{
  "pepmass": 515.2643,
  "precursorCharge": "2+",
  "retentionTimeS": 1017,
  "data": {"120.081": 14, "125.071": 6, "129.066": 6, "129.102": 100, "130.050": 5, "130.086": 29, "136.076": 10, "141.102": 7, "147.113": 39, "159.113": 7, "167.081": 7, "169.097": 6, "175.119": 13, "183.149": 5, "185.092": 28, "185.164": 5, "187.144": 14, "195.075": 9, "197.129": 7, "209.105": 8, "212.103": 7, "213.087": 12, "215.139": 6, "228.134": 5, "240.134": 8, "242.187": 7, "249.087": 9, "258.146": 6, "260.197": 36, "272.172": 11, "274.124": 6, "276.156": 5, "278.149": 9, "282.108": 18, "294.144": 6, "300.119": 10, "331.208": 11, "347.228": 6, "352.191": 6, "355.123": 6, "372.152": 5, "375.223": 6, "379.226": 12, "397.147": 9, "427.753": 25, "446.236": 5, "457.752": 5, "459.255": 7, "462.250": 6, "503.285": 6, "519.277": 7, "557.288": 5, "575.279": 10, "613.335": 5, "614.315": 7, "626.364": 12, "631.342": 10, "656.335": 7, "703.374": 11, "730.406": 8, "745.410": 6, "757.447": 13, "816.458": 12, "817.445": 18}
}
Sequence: DPSVQQDIK (almost certain)
Modified residues: none
Chemical formula: C43H72N12O17
Intensity explained: 49%
Protein: Endoplasmic reticulum chaperone BiP (Hspa5, P20029)
Position in protein: 106-114
Taxon: Mus musculus
Order not fixed by the main ion series: none
Ions assigned: 129.10 [y1-H2O] | 130.09 [y1-NH3] | 147.11 [y1] | 185.09 [a2] | 195.08 [b2-H2O] | 213.09 [b2] | 242.19 [y2-H2O] | 260.20 [y2] | 282.11 [b3-H2O] | 300.12 [b3] | 372.15 [internal-QQD] | 375.22 [y3] | 457.75 [y8++] | 503.29 [y4] | 613.34 [y5-H2O] | 614.32 [y5-NH3] | 631.34 [y5] | 730.41 [y6] | 817.45 [y7]

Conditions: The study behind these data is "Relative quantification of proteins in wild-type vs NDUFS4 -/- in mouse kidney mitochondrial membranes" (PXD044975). organism=Mus musculus. The sample: material: kidney mitochondrial membranes; genotype: wild type; health: healthy; time: age 4-5 weeks. Digestion protease: trypsin. Note that the data were acquired on Q Exactive HF with HCD fragmentation.